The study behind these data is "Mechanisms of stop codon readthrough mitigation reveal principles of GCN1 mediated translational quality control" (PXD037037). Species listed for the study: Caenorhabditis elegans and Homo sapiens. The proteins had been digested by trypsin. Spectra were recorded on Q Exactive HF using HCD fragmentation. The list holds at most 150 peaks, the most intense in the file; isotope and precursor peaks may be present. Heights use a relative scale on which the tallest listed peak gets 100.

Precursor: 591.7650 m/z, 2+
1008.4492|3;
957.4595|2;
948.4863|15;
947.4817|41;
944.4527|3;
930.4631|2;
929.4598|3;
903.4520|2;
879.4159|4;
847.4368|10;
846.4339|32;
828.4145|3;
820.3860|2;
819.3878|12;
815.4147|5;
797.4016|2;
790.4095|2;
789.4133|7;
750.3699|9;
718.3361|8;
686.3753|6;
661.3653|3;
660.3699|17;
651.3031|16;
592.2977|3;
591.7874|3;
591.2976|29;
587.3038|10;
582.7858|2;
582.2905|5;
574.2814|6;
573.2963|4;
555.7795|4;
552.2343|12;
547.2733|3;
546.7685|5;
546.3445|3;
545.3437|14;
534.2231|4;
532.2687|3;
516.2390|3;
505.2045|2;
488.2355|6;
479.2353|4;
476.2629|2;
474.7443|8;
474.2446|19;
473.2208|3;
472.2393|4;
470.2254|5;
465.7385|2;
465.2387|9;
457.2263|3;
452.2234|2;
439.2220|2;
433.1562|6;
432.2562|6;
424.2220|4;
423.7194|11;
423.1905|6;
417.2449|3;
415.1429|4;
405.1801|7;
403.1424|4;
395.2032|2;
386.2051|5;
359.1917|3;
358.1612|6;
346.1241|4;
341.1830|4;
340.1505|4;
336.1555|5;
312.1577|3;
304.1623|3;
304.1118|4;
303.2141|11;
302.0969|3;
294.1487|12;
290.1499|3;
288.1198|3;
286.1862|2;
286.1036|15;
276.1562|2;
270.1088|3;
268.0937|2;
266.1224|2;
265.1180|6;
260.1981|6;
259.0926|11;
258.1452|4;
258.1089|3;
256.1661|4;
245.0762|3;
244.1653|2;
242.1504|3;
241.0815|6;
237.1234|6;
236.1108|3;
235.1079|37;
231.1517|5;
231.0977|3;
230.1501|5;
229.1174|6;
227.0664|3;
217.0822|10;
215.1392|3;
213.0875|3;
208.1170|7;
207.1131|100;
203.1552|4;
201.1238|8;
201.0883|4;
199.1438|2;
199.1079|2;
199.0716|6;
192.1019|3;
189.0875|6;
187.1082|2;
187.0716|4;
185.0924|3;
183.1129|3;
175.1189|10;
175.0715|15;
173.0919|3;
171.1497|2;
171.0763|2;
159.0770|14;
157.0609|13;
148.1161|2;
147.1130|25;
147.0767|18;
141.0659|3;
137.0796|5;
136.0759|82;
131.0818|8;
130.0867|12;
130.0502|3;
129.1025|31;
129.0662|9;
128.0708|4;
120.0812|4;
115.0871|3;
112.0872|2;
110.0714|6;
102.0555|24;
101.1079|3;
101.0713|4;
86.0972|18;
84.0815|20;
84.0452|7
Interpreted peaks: y1 +K at 147.1130 | y2 +M[Oxidation] at 294.1487 | y3 +E at 423.1905 | y4 +E at 552.2343 | y5 +V at 651.3031 | y6 +V at 750.3699 | y7 +E at 879.4159 | y8 +E at 1008.4492 | b2 +SS at 175.0715 | b3 +E at 304.1118 | b4 +E at 433.1562 | y1-H2O at 129.1025 | y1-NH3 at 130.0867 | y2-CH4SO at 230.1501 | y3-CH4SO at 359.1917 | y3-H2O at 405.1801 | y4-CH4SO at 488.2355 | y4-H2O at 534.2231 | y5-CH4SO at 587.3038 | y6-CH4SO at 686.3753 | y7-CH4SO at 815.4147 | y8-CH4SO at 944.4527 | b2-H2O at 157.0609 | b3-H2O at 286.1036 | b4-H2O at 415.1429 | a2 at 147.0767 | Imm-E-H2O at 84.0452 | Imm-K-NH3 at 84.0815 | Imm-K at 101.1079 | Imm-E at 102.0555 | y1 13C at 148.1161
Best candidate: SSEEVVEEM[Oxidation]K, 0.99
Modifications: oxidation on M9
Formula: C47H79N11O22S
Calculated mass: 1181.5122 Da
Precursor error: +2.8 ppm
Matched intensity: 26%
Cleavages seen: 8 of 9
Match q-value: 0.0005
Protein's organism: Caenorhabditis elegans
Observed mass: 1181.515 Da